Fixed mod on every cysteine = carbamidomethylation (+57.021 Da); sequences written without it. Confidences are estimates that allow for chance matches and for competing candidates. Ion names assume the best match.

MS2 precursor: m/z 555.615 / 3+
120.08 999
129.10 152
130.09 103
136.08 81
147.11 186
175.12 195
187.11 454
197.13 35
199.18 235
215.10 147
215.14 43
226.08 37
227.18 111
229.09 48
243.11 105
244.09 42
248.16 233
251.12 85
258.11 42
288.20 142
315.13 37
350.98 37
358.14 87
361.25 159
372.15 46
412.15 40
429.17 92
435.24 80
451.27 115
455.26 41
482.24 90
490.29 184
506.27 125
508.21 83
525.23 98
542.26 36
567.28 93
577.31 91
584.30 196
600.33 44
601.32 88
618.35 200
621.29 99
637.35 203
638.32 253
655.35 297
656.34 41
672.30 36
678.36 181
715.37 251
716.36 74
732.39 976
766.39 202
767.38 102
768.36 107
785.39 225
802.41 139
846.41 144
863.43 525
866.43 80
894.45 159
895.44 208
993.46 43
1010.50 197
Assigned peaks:
imm F 120.08
y1-H2O 129.10
y1-NH3 130.09
y1 147.11
internal-IT-H2O 197.13
a2 199.18
internal-IT 215.14
internal-NE-H2O 226.08
b2 227.18
internal-NN 229.09
internal-NQ 243.11
internal-NE 244.09
y2 248.16
internal-QE 258.11
internal-NEA 315.13
internal-NNE 358.14
y3 361.25
internal-NQE 372.15
internal-NNEA 429.17
b4 455.26
y4 490.29
b5-NH3 567.28
b5 584.30
y5-H2O 600.33
y5-NH3 601.32
y5 618.35
b6-NH3 638.32
b6 655.35
y6-NH3 715.37
y6 732.39
y13-H2O++ 767.38
b7-NH3 785.39
b7 802.41
y7-NH3 846.41
y7 863.43
y8-NH3 993.46
y8 1010.50
Suggested sequence: ILNNEAFMNQEITK
Estimated confidence: confident
Formula: C72H117N19O24S; Calculated mass: 1663.8240 Da; Cleavages seen: 11 of 13; Source protein: Rho-related BTB domain-containing protein 2 (RHOBTB2, Q9BYZ6); Protein positions: 467-480; Neutral mass: 1663.823 Da; Order not fixed by the main ion series: none

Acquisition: The origin of the sample is Homo sapiens. The method of fragmentation was HCD.